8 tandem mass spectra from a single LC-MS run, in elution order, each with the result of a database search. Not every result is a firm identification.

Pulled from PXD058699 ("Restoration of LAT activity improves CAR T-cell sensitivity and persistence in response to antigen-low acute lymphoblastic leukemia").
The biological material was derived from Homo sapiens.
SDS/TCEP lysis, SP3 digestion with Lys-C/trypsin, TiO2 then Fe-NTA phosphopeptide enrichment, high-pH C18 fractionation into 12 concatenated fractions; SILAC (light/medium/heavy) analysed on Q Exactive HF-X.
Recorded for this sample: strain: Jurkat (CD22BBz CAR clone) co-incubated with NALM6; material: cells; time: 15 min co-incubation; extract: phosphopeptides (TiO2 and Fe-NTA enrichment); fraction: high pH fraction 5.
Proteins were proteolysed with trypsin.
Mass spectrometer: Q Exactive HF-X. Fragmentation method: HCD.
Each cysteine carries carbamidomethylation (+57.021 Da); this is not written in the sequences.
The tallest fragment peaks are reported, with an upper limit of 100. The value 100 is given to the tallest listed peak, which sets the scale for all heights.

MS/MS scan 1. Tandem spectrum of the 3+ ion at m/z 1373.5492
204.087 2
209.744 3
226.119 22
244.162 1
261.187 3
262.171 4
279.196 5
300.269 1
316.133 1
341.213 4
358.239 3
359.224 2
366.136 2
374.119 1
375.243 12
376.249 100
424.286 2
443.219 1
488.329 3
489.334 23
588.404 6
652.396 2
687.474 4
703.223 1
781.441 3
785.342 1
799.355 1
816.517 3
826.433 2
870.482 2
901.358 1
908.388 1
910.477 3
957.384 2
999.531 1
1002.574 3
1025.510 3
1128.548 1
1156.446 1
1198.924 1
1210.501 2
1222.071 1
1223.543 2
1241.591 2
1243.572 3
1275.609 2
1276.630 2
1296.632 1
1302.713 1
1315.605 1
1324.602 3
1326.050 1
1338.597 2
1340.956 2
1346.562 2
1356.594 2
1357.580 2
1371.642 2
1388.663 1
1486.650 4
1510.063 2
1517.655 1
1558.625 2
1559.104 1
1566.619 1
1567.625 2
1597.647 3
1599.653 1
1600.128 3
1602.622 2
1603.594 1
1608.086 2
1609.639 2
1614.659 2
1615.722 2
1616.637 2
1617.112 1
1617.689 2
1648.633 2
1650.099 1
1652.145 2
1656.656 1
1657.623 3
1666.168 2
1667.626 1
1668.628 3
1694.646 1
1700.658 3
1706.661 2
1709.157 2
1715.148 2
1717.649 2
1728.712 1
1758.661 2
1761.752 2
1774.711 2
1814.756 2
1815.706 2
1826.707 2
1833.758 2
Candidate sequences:
- M[Oxidation]APPPK[Label:2H(4)]EVEEDS[Phospho]EDEEMSEDEEDDS[Phospho]SGEEVVIPQK[Label:2H(4)]: doubtful, 30%
- M[Oxidation]APPPK[Label:2H(4)]EVEEDS[Phospho]EDEEMSEDEEDDSS[Phospho]GEEVVIPQK[Label:2H(4)]: doubtful, 30%
- M[Oxidation]APPPK[Label:2H(4)]EVEEDSEDEEMS[Phospho]EDEEDDS[Phospho]SGEEVVIPQK[Label:2H(4)]: doubtful, 15%
- M[Oxidation]APPPK[Label:2H(4)]EVEEDSEDEEMS[Phospho]EDEEDDSS[Phospho]GEEVVIPQK[Label:2H(4)]: doubtful, 10%
What each peak is (best match): 226.12 (int(PQ)); 261.19 (y2-H2O); 262.17 (y2-NH3); 279.20 (y2); 316.13 (b3); 358.24 (y3-H2O); 359.22 (y3-NH3); 374.12 (int(EED)); 376.25 (y3); 424.29 (int(PPPK[Label:2H(4)])); 489.33 (y4); 588.40 (y5); 652.40 (int(PPPK[Label:2H(4)]EV)); 687.47 (y6); 799.36 (y14-H2O 2+); 816.52 (y7); 870.48 (b8); 999.53 (b9); 1002.57 (y9); 1128.55 (b10); 1243.57 (b11); 1371.64 (y12); 1388.66 (y13-H3PO4); 1486.65 (y13); 1510.06 (b26-H3PO4 2+); 1615.72 (y14); 1814.76 (b16-H3PO4)

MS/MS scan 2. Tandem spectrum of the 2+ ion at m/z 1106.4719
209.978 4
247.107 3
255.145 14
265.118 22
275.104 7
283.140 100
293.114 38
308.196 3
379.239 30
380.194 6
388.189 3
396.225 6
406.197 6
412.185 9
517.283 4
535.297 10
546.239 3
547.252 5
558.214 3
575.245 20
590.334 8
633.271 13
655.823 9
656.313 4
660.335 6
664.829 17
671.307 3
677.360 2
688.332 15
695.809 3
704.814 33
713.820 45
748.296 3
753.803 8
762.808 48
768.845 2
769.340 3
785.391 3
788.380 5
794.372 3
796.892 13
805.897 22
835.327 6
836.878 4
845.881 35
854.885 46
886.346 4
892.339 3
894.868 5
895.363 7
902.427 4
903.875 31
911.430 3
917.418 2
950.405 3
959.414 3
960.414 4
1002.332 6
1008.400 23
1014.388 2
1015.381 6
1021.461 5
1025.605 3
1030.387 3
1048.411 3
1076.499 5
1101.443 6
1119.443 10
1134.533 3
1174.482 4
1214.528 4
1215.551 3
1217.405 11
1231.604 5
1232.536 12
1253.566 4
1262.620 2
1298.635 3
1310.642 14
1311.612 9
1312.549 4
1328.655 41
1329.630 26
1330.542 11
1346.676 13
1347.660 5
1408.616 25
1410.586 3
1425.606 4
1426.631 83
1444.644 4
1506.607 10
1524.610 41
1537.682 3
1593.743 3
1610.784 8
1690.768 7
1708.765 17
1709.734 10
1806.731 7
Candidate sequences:
- EYIPGQPPLSQS[Phospho]SDSS[Phospho]PTR[Label:13C(6)]: leaning, 80%
- EYIPGQPPLS[Phospho]QSSDSS[Phospho]PTR[Label:13C(6)]: doubtful, 15%
What each peak is (best match): 265.12 (a2); 275.10 (b2-H2O); 283.14 (int(PGQ)); 293.11 (b2); 308.20 (int(PPL)); 379.24 (y3); 380.19 (int(PGQP)); 388.19 (b3-H2O); 396.23 (int(IPGQ)); 406.20 (b3); 535.30 (y5-H3PO4); 546.24 (y4); 590.33 (int(PGQPPL)); 633.27 (y5); 660.34 (a6); 671.31 (b6-NH3); 688.33 (b6); 713.82 (y13-H3PO4 2+); 748.30 (y6); 753.80 (y13-H2O 2+); 762.81 (y13 2+); 785.39 (b7); 835.33 (y7); 854.89 (y16-H3PO4 2+); 894.87 (y16-H2O 2+); 895.36 (y16-NH3 2+); 903.88 (y16 2+); 911.43 (y17-H3PO4 2+); 960.41 (y17 2+); 1002.33 (y8); 1119.44 (y10-H3PO4); 1232.54 (y11-H3PO4); 1426.63 (y13-H3PO4); 1506.61 (y13-H2O); 1524.61 (y13); 1708.77 (y16-H3PO4); 1806.73 (y16)

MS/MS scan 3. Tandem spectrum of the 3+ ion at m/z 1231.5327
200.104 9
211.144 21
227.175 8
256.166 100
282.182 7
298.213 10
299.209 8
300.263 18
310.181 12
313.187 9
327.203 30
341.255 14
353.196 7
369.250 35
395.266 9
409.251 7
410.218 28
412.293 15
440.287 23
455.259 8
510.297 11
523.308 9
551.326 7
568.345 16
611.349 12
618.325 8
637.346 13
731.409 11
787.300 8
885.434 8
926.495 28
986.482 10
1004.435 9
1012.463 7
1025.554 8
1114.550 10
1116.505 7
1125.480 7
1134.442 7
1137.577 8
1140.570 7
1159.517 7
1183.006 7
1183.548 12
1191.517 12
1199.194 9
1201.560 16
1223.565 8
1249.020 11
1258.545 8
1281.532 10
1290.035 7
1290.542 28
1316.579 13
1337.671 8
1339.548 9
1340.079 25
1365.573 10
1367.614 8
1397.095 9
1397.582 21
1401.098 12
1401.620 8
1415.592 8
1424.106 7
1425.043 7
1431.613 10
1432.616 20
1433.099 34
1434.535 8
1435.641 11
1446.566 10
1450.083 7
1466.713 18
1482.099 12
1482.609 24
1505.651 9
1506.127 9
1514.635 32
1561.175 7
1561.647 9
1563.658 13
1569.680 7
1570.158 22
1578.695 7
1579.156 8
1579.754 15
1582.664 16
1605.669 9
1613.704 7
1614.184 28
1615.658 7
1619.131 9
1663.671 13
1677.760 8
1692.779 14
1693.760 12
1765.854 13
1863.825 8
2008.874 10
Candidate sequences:
- AALLAQYADVT[Phospho]DEEDEADEK[Label:2H(4)]DDSGATTM[Oxidation]NIGSDK[Label:2H(4)]: confident, 98%
What each peak is: 256.17 (b3); 298.21 (int(ALL)); 313.19 (int(LAQ)); 341.26 (a4); 353.20 (y3); 369.25 (b4); 410.22 (y4); 412.29 (a5); 440.29 (b5); 523.31 (y5); 551.33 (b6-NH3); 568.35 (b6); 637.35 (y6); 731.41 (b7); 885.43 (y8); 986.48 (y9); 1004.44 (y19 2+); 1114.55 (y11); 1183.55 (y12-H2O); 1201.56 (y12); 1281.53 (b23-NH3 2+); 1290.04 (b23 2+); 1316.58 (y13); 1339.55 (y25-H3PO4 2+); 1397.10 (y26-H3PO4 2+); 1431.61 (y14); 1432.62 (y27-H3PO4 2+); 1446.57 (b27-NH3 2+); 1613.70 (y30-H3PO4 2+); 1692.78 (y16)

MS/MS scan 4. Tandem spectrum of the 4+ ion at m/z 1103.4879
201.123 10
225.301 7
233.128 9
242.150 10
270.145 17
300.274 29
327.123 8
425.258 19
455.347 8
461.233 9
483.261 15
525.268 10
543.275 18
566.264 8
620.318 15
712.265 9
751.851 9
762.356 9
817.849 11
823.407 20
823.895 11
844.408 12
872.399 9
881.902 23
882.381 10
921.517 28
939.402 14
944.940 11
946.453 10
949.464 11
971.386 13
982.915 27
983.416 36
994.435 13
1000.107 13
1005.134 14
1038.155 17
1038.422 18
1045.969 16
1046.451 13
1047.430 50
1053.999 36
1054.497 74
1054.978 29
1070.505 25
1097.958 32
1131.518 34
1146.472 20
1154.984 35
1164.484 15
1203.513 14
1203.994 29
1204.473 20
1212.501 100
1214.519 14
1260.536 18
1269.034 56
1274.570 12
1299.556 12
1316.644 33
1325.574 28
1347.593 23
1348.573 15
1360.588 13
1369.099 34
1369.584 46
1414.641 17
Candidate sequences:
- SSISSVLK[Label:2H(4)]DPDS[Phospho]NPYSLLDNTESDQTADTDASESHHSTNR[Label:13C(6)]: tentative, 40%
- SS[Phospho]ISSVLK[Label:2H(4)]DPDSNPYSLLDNTESDQTADTDASESHHSTNR[Label:13C(6)]: doubtful, 15%
- S[Phospho]SISSVLK[Label:2H(4)]DPDSNPYSLLDNTESDQTADTDASESHHSTNR[Label:13C(6)]: doubtful, 10%
- SSISS[Phospho]VLK[Label:2H(4)]DPDSNPYSLLDNTESDQTADTDASESHHSTNR[Label:13C(6)]: doubtful, 10%
What each peak is (best match): 201.12 (int(SI)); 233.13 (y4-H2O 2+); 270.15 (b3-H2O); 483.26 (y4); 543.28 (b6-H2O); 566.26 (y10 2+); 620.32 (y5); 817.85 (y15 2+); 844.41 (y7); 872.40 (b16-H2O 2+); 921.52 (b9); 939.40 (y17 2+); 982.92 (y18 2+); 983.42 (y18 2+ 13C); 1038.42 (y19-H2O 2+); 1047.43 (y19 2+); 1097.96 (y20 2+); 1131.52 (y10); 1146.47 (y21-NH3 2+); 1154.98 (y21 2+); 1212.50 (y22 2+); 1269.03 (y23 2+); 1325.57 (y24 2+); 1347.59 (y12); 1360.59 (y25-NH3 2+); 1369.10 (y25 2+); 1414.64 (b13)

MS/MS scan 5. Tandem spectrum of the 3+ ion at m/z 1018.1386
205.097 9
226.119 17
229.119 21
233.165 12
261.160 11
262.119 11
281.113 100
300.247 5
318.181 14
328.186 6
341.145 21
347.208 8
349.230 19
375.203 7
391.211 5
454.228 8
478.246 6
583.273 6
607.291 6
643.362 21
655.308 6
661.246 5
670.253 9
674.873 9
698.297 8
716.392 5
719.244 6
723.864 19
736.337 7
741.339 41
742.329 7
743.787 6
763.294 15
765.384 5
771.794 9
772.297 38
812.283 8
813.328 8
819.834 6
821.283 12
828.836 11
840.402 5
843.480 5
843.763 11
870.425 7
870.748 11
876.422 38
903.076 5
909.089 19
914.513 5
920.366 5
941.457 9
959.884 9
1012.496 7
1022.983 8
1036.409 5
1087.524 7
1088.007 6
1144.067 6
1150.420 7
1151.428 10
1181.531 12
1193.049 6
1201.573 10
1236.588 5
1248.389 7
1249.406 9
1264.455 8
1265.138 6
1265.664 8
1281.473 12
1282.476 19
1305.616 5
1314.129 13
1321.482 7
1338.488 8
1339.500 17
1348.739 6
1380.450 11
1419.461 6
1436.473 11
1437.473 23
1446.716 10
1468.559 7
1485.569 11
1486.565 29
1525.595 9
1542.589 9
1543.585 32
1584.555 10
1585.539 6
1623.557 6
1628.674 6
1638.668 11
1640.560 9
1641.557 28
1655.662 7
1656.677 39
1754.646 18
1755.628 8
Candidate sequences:
- IDVPQDLEDDLTAT[Phospho]PLSHATVPQS[Phospho]PAR[Label:13C(6)]: fairly confident, 95%
What each peak is: 229.12 (b2); 328.19 (b3); 341.15 (int(PQD)); 349.23 (y3); 454.23 (int(PQDL)); 583.27 (int(PQDLE)); 643.36 (y6-H3PO4); 674.87 (y13-H3PO4 2+); 698.30 (int(PQDLED)); 723.86 (y13 2+); 741.34 (y6); 765.38 (y14-H3PO4 2+); 840.40 (y7); 843.48 (y8-H3PO4); 914.51 (y9-H3PO4); 941.46 (y8); 1012.50 (y9); 1022.98 (y19-H3PO4 2+); 1087.52 (y20-H3PO4 2+); 1144.07 (y21-H3PO4 2+); 1193.05 (y21 2+); 1201.57 (y22-H3PO4 2+); 1236.59 (y11); 1314.13 (y24-H3PO4 2+); 1348.74 (y13-H3PO4); 1446.72 (y13)

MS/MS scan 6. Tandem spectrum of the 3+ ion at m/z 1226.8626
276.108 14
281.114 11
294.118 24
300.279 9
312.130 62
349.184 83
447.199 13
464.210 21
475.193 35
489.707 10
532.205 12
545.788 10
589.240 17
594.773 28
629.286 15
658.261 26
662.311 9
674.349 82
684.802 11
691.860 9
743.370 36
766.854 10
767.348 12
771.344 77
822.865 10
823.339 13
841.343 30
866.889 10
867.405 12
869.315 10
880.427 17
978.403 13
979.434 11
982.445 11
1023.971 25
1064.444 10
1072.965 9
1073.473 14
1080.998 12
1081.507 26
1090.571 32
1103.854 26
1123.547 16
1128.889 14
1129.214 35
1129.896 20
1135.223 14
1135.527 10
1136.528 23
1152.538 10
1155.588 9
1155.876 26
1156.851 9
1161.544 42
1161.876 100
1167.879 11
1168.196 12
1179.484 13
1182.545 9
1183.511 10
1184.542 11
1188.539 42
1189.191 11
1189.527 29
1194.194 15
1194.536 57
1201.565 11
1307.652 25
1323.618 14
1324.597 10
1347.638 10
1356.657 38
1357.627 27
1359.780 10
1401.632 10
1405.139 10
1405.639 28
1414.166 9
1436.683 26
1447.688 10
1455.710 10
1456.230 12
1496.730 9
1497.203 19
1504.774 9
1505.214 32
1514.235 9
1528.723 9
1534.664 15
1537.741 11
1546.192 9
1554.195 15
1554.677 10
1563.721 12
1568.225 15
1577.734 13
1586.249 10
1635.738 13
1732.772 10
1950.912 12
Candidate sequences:
- SSHYGGS[Phospho]LPNVNQIGSGLAEFQS[Phospho]PLHS[Phospho]PLDSSR: confident, 98%
What each peak is: 294.12 (b3-H2O); 312.13 (b3); 349.18 (y3); 447.20 (a4); 464.21 (y4); 475.19 (b4); 489.71 (y8 2+); 532.21 (b5); 545.79 (y10-H3PO4 2+); 589.24 (b6); 594.77 (y10 2+); 629.29 (y11-H3PO4 2+); 658.26 (b7-H3PO4); 662.31 (b13-H3PO4 2+); 674.35 (y6); 743.37 (y7-H3PO4); 766.85 (y13-H3PO4 2+); 771.34 (b8-H3PO4); 823.34 (y7-H2O); 841.34 (y7); 866.89 (y15-H3PO4 2+); 869.32 (b8); 880.43 (y8-H3PO4); 978.40 (y8); 982.45 (b10-H3PO4); 1023.97 (y19-H3PO4 2+); 1064.44 (y19-NH3 2+); 1072.97 (y19 2+); 1073.47 (y9-H2O); 1081.51 (b11-H3PO4); 1090.57 (y10-H3PO4); 1179.48 (b11); 1184.54 (y21-H2O 2+); 1188.54 (y10); 1194.19 (precursor-H3PO4 3+); 1194.54 (precursor-H3PO4 3+ 13C); 1201.57 (y22-H3PO4 2+); 1323.62 (b13-H3PO4); 1356.66 (y25-H3PO4 2+); 1405.64 (y25 2+); 1436.68 (b14-H3PO4); 1534.66 (b14); 1732.77 (y15-H3PO4); 1950.91 (b20-H3PO4)

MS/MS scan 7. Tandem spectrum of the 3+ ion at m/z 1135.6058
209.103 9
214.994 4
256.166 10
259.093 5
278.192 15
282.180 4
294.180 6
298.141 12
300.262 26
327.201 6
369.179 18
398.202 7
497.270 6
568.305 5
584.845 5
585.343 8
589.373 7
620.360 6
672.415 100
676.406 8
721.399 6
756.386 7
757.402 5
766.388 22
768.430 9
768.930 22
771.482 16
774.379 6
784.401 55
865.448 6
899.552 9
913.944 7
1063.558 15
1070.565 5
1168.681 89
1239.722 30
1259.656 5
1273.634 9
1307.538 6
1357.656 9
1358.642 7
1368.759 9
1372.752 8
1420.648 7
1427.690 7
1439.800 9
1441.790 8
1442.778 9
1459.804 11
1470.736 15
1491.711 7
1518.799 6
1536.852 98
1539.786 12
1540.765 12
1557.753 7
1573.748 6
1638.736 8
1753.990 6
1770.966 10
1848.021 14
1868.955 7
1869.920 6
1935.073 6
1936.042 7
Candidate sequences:
- HAPTYTIPLS[Phospho]PVLSPTLPAEAPTAQVPPSLPR[Label:13C(6)]: fairly confident, 90%
What each peak is: 209.10 (b2); 278.19 (y2); 282.18 (int(LPA)); 294.18 (int(VPP)); 298.14 (int(PAE)); 369.18 (int(PAEA)); 398.20 (int(PTAQ)); 497.27 (int(PTAQV)); 584.85 (y11 2+); 620.36 (y12 2+); 672.42 (y6); 766.39 (b7-H2O); 768.93 (y15 2+); 771.48 (y7); 784.40 (b7); 899.55 (y8); 1063.56 (b10-H3PO4); 1168.68 (y11); 1239.72 (y12); 1357.66 (b12); 1368.76 (y13); 1372.75 (b13-H3PO4); 1439.80 (y14); 1459.80 (b14-H3PO4); 1470.74 (b13); 1536.85 (y15); 1770.97 (b17-H3PO4); 1848.02 (y18); 1868.96 (b17); 1935.07 (y19)

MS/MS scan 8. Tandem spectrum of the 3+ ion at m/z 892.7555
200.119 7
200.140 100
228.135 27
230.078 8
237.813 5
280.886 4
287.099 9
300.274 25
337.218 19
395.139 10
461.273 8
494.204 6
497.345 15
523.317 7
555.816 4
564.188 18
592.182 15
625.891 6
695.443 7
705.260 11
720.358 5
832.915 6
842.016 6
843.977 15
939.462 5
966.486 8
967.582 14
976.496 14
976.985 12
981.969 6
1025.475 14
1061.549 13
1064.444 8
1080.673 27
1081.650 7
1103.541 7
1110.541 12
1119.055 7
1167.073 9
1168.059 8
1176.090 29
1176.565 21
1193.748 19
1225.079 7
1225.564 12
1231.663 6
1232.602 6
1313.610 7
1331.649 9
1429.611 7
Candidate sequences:
- NINDGLSSLFSVVEHS[Phospho]GSTESVWK[Label:2H(4)]: tentative, 40%
- NINDGLSSLFSVVEHSGS[Phospho]TESVWK[Label:2H(4)]: doubtful, 35%
- NINDGLSSLFSVVEHSGST[Phospho]ESVWK[Label:2H(4)]: doubtful, 15%
What each peak is (best match): 200.14 (a2); 228.14 (b2); 230.08 (int(ND)); 287.10 (int(NDG)); 337.22 (y2); 523.32 (y4); 832.92 (y15-H3PO4 2+); 966.49 (y9-H3PO4); 976.50 (y18-H3PO4 2+); 981.97 (y17 2+); 1025.48 (y18 2+); 1061.55 (y20-H3PO4 2+); 1064.44 (y9); 1103.54 (y10-H3PO4); 1110.54 (y20 2+); 1119.06 (y21-H3PO4 2+); 1168.06 (y21 2+); 1176.09 (y22-H3PO4 2+); 1225.08 (y22 2+); 1232.60 (y11-H3PO4); 1331.65 (y12-H3PO4); 1429.61 (y12)